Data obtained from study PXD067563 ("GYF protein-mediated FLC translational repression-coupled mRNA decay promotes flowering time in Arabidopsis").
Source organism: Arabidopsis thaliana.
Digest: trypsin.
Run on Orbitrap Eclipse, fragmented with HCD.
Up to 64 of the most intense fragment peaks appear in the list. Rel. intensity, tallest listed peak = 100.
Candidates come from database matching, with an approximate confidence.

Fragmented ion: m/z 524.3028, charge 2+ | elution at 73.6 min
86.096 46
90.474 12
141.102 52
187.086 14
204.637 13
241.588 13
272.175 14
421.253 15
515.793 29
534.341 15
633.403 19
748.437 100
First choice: LWDVLVFR (0.99)
PTMs: none; Precursor error: -0.2 ppm; Share of listed intensity explained: 70%; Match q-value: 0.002; Peptide ends: one end was not made by the enzyme; Residues the ladder does not order: L1-W2, V6-R8
Peak annotations:
86.096,imm L/I
272.175,a2
421.253,y3
515.793,p-NH3(2+)
534.341,y4
633.403,y5
748.437,y6